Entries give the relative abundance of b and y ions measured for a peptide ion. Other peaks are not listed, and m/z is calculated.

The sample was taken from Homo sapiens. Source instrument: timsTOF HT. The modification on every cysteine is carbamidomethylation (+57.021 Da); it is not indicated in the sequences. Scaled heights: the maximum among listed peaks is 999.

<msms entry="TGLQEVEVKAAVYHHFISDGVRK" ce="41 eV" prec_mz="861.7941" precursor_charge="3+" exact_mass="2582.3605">
<mass>400.219 459.304 529.262 529.791 563.809 628.330 661.363 774.447 800.423 856.441 864.471 905.468 914.005 921.515 978.526 1028.060 1058.574 1092.582 1156.611 1358.696 1388.742</mass>
<rel>999 693 290 774 846 234 475 234 774 459 508 362 500 524 516 459 266 354 677 419 250</rel>
<ann>"b4" "y4" "b5" "y9 2+" "b11 2+" "b6" "y6" "y7" "y14 2+" "b8" "y15 2+" "b16 2+" "y16 2+" "y8" "y17 2+" "y18 2+" "y9" "y19 2+" "y20 2+" "y11" "b13"</ann>
</msms>

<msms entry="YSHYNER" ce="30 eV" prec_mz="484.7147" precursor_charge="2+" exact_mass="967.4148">
<mass>251.103 388.162 418.204 581.268 718.327 805.359</mass>
<rel>851 641 851 999 962 617</rel>
<ann>"b2" "b3" "y3" "y4" "y5" "y6"</ann>
</msms>

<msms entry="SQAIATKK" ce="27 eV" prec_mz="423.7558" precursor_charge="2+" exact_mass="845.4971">
<mass>216.098 275.208 287.135 376.255 400.219 447.293 471.256 560.377 631.414 700.399 759.472</mass>
<rel>113 309 286 270 128 460 84 527 999 79 222</rel>
<ann>"b2" "y2" "b3" "y3" "b4" "y4" "b5" "y5" "y6" "b7" "y7"</ann>
</msms>

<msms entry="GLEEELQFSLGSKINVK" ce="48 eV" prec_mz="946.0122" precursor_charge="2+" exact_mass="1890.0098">
<mass>360.224 429.198 473.308 558.241 671.325 745.457 799.383 858.541 945.573 946.452 1092.641 1220.700</mass>
<rel>554 512 311 999 562 327 344 327 512 277 756 386</rel>
<ann>"y3" "b4" "y4" "b5" "b6" "y7" "b7" "y8" "y9" "b8" "y10" "y11"</ann>
</msms>

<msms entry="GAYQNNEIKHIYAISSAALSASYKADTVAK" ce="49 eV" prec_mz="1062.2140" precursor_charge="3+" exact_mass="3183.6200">
<mass>292.129 317.218 418.266 533.293 604.330 648.274 716.354 732.425 808.415 851.931 890.400 895.488 930.966 959.002 966.484 982.520 1023.026 1053.557 1066.542 1084.073 1102.061 1140.589 1384.188 1519.765</mass>
<rel>544 611 500 611 766 733 733 400 721 533 389 633 611 522 999 377 855 422 644 322 433 577 710 666</rel>
<ann>"b3" "y3" "y4" "y5" "y6" "b6" "b12 2+" "y7" "b14 2+" "b15 2+" "b8" "y8" "b17 2+" "y19 2+" "b18 2+" "y9" "b19 2+" "y10" "b20 2+" "y21 2+" "b21 2+" "y11" "b26 2+" "b29 2+"</ann>
</msms>

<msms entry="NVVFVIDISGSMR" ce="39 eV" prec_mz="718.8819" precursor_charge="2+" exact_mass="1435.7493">
<mass>306.159 313.187 450.213 460.255 537.245 765.356 878.440 977.508 1124.577 1223.645</mass>
<rel>500 627 999 574 553 531 340 617 361 553</rel>
<ann>"y2" "b3" "y4" "b4" "y5" "y7" "y8" "y9" "y10" "y11"</ann>
</msms>

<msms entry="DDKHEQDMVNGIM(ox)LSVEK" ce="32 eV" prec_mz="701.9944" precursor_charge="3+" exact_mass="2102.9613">
<mass>418.233 434.675 462.256 500.195 503.766 553.300 575.340 606.751 676.333 691.804 722.375 753.316 804.884 865.380 868.343 892.481 999.384 1006.524</mass>
<rel>669 454 322 537 776 636 619 719 917 429 999 239 471 561 462 347 256 289</rel>
<ann>"y7 2+" "b7 2+" "y4" "b8 2+" "y9 2+" "y10 2+" "y5" "b10 2+" "y12 2+" "b12 2+" "y6" "b6" "y14 2+" "b15 2+" "b7" "y8" "b8" "y9"</ann>
</msms>

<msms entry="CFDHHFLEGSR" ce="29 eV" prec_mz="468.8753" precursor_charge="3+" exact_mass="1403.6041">
<mass>319.172 423.133 448.215 491.746 560.192 561.299 697.251 708.367 845.426</mass>
<rel>900 289 999 611 743 784 281 347 479</rel>
<ann>"y3" "b3" "y4" "y8 2+" "b4" "y5" "b5" "y6" "y7"</ann>
</msms>

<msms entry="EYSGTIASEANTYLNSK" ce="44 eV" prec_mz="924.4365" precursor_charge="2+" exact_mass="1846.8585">
<mass>293.113 348.188 380.145 437.167 461.272 538.214 624.335 651.298 722.336 725.383 809.368 839.426 910.463 938.410 1009.447 1039.505 1123.490 1126.537 1197.575 1310.659 1411.706 1468.728 1555.760</mass>
<rel>334 169 158 205 625 331 852 359 345 273 104 291 338 216 198 503 158 999 888 119 205 115 93</rel>
<ann>"b2" "y3" "b3" "b4" "y4" "b5" "y5" "b6" "b7" "y6" "b8" "y7" "y8" "b9" "b10" "y9" "b11" "y10" "y11" "y12" "y13" "y14" "y15"</ann>
</msms>

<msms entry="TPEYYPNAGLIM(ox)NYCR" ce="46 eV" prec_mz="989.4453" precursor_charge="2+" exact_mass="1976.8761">
<mass>328.150 335.150 491.214 498.213 612.256 654.277 751.330 759.291 865.373 872.375 1042.481 1106.515 1113.518 1324.614 1487.677 1650.740</mass>
<rel>455 650 999 254 408 940 219 319 349 367 603 230 420 443 225 219</rel>
<ann>"b3" "y2" "b4" "y3" "y4" "b5" "b6" "y5" "b7" "y6" "y8" "b10" "y9" "y11" "y12" "y13"</ann>
</msms>

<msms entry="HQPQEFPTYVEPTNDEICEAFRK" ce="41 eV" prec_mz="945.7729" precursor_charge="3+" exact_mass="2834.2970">
<mass>266.125 303.214 384.177 405.700 450.282 462.242 483.227 491.236 521.319 526.763 564.759 584.277 614.293 620.279 641.298 650.362 678.815 740.348 767.347 804.870 810.393 854.404 864.400 892.400 923.477 935.936 956.921 965.448 1013.463 1034.986 1052.519 1108.520 1128.511 1167.546 1173.041 1227.579 1237.071 1281.589 1285.597 1356.622 1382.637 1479.690 1608.732</mass>
<rel>596 230 333 280 144 177 160 197 354 329 214 337 662 275 214 95 189 999 164 723 275 251 275 300 312 321 164 333 243 177 206 308 641 222 312 354 358 140 662 136 144 234 152</rel>
<ann>"b2" "y2" "b6 2+" "y6 2+" "y3" "y7 2+" "b8 2+" "b4" "y4" "y8 2+" "b9 2+" "y9 2+" "b10 2+" "b5" "y10 2+" "y5" "b11 2+" "y12 2+" "b6" "y13 2+" "y6" "y14 2+" "b7" "b15 2+" "y7" "y15 2+" "b16 2+" "b8" "b17 2+" "y17 2+" "y8" "y18 2+" "b9" "y9" "y19 2+" "b10" "y20 2+" "y10" "y21 2+" "b11" "y11" "y12" "y13"</ann>
</msms>

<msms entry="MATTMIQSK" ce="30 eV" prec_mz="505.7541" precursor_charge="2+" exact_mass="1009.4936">
<mass>304.133 362.203 405.180 475.287 606.328 649.305 707.376 808.423 879.460</mass>
<rel>960 688 415 882 558 545 675 415 999</rel>
<ann>"b3" "y3" "b4" "y4" "y5" "b6" "y6" "y7" "y8"</ann>
</msms>

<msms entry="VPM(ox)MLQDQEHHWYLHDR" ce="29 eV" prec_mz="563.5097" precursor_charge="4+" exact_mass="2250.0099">
<mass>427.205 475.204 513.749 540.289 582.278 646.800 703.352 710.829 716.347 768.342 832.372 888.914 889.432 954.434 1027.952 1163.549</mass>
<rel>780 640 453 359 999 320 351 375 281 390 539 476 437 343 289 265</rel>
<ann>"y3" "b4" "y7 2+" "y4" "y8 2+" "y9 2+" "y5" "y10 2+" "b6" "y11 2+" "y12 2+" "y13 2+" "y6" "y14 2+" "y15 2+" "y8"</ann>
</msms>

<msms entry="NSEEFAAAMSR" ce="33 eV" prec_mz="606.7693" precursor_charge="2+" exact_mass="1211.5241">
<mass>331.125 393.191 460.167 464.229 535.266 606.303 753.371 882.414 1011.456</mass>
<rel>972 495 568 999 376 687 302 660 348</rel>
<ann>"b3" "y3" "b4" "y4" "y5" "y6" "y7" "y8" "y9"</ann>
</msms>